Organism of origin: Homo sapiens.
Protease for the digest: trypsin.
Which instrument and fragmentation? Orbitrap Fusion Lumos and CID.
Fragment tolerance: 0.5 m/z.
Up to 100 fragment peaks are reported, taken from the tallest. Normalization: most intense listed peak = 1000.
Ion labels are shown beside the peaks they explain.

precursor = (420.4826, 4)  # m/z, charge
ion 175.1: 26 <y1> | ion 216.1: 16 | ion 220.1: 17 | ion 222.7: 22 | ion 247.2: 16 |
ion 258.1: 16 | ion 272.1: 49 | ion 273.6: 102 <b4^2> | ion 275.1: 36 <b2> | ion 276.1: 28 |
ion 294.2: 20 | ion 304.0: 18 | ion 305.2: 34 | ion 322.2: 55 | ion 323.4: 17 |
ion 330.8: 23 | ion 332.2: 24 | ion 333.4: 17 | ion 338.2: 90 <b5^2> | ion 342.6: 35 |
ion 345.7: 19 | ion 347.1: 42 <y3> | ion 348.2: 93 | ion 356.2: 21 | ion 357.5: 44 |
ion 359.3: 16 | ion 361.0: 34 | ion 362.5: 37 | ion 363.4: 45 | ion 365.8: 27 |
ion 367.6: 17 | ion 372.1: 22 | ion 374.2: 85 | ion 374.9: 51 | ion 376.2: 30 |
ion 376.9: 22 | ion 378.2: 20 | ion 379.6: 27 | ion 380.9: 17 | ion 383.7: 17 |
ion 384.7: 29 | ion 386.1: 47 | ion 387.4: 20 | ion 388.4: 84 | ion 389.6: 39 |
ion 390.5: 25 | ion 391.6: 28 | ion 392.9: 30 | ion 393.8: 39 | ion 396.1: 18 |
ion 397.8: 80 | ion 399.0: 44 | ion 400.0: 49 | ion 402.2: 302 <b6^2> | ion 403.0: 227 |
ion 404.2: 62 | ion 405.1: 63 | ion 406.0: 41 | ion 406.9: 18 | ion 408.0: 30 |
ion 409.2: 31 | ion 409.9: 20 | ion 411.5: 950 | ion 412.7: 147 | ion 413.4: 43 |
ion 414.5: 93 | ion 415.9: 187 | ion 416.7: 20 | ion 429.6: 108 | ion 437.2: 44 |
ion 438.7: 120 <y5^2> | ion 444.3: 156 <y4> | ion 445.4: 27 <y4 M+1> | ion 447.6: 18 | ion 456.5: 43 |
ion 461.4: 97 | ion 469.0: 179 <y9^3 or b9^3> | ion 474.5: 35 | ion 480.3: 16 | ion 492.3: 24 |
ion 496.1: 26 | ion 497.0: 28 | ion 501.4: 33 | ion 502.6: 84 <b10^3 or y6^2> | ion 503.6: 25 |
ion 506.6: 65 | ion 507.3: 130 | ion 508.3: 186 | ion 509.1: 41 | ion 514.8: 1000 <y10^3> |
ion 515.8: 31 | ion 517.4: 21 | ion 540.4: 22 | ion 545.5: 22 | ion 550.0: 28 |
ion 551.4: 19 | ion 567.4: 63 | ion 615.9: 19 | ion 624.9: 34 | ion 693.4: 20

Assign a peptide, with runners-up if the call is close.
HHRDEQK(tmtpro)PATR - 0.99

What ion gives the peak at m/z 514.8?
Peak m/z 514.8 -> y10^3: the last 10 residues (HRDEQKPATR), charge 3+.

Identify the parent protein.
Ankyrin repeat domain-containing protein 11 (ANKRD11, Q6UB99), residues 1495 to 1505.

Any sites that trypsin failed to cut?
1 skipped, after R3.

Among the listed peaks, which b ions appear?
b2, b4, b5 and b6.